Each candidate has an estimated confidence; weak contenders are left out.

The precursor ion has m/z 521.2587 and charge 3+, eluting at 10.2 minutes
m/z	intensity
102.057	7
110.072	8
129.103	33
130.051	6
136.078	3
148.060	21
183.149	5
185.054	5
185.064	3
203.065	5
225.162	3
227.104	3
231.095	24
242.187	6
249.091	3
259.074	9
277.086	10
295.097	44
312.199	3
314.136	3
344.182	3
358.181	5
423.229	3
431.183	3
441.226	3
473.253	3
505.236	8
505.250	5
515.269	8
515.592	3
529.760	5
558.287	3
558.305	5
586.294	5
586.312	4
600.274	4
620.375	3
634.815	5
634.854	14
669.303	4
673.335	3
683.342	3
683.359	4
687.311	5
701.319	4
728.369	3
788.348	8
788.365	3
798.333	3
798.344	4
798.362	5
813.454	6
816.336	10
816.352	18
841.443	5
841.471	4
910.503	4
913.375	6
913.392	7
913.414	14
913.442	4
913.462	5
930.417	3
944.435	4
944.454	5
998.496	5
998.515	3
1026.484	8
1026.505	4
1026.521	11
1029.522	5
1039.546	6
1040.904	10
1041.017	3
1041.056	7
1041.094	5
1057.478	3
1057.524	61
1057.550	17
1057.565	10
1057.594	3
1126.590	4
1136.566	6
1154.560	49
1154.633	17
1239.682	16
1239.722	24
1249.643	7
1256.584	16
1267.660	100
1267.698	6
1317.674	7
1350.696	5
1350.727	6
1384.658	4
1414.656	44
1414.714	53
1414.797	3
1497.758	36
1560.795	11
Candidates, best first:
1. LKDDGRGVSEPLM[+15.9949]E: 90%
PTMs: oxidation on M13
Chemical formula: C64H108N18O25S
Theoretical neutral mass: 1560.7454 Da
Intensity explained: 43%
Backbone bonds with an ion: 6 of 13
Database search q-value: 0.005
From protein: Lysosomal alpha-mannosidase (MAN2B1, O00754)
Residues: 818-831
Observed mass: 1560.754 Da
Labelled peaks: y1-H2O 130.05, y1 148.06, b2-NH3 225.16, y2-CH4SO 231.10, b2 242.19, y2-H2O 277.09, y2 295.10, internal SEP 314.14, y3-CH4SO 344.18, internal PLM[+15.9949] 358.18, y4 505.24, a8 813.45, b8 841.44, y10-CH4SO 1026.52, b10 1057.52, b11-H2O 1136.57, b11 1154.56, b12-H2O 1249.64, b12 1267.66, b13-CH4SO 1350.70, y13-CH4SO 1384.66, b13 1414.71

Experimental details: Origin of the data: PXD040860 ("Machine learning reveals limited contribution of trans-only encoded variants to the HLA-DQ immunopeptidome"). The sample analysed here came from Homo sapiens. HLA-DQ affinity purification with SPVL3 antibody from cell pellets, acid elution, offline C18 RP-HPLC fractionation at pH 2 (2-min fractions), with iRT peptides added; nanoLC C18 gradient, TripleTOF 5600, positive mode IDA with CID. Experimental condition: run type: fraction series; strain: IHW09090; material: HLA-homozygous B lymphoblastoid cells; medium: RPMI with 15% fetal bovine serum and sodium pyruvate; extract: HLA-DQ-bound peptides (SPVL3 antibody affinity eluate); fraction: RP-HPLC fraction 19. Enzyme field: none; sample not digested. Note that the instrument was TripleTOF 5600.